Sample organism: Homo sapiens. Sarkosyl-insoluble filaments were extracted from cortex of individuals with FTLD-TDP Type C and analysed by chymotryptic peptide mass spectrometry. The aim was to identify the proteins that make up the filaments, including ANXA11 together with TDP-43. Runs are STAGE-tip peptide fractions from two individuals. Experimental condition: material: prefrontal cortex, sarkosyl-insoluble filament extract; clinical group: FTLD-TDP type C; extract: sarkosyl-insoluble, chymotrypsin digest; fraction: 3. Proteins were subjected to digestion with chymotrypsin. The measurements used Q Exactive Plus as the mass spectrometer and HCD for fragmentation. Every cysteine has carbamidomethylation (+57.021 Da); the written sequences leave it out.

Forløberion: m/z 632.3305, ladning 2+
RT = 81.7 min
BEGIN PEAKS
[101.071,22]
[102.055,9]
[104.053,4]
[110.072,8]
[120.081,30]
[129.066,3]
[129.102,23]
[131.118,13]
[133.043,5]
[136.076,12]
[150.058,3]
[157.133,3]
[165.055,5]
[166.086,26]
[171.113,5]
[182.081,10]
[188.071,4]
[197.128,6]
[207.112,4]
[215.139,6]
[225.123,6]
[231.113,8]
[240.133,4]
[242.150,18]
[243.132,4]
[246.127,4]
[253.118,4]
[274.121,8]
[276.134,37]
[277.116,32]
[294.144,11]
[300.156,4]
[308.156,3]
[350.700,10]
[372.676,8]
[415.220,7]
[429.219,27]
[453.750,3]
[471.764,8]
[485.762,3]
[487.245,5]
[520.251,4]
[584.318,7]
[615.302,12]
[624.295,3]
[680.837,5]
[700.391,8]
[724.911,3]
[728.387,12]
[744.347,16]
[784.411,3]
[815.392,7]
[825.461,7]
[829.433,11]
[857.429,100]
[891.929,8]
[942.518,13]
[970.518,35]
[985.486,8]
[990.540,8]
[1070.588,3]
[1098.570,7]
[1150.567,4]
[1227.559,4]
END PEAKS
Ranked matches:
  ICGRQIEIQF, 99%
Formula: C55H90N16O16S | Error: +1.8 ppm | Share of listed intensity explained: 66% | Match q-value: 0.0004 | Protein match: Serine/arginine-rich splicing factor 10 (SRSF10, O75494) | Protein positions: 76-85 | Measured neutral mass: 1262.646 Da
Marked peaks:
  101.071 Q immonium
  102.055 E immonium
  120.081 F immonium
  133.043 C(cam) immonium
  166.086 y(1)
  215.139 internal IE-CO
  225.123 internal IE-H2O
  242.150 internal QI
  243.132 internal IE
  246.127 a(2)
  274.121 b(2)
  276.134 y(2)-H2O
  277.116 y(2)-NH3
  294.144 y(2)
  308.156 b(5)++
  429.219 b(7)++
  485.762 b(8)++
  487.245 b(4)
  615.302 b(5)
  700.391 a(6)
  728.387 b(6)
  829.433 a(7)
  857.429 b(7)
  942.518 a(8)
  970.518 b(8)
  990.540 y(8)
  1098.570 b(9)
  1150.567 y(9)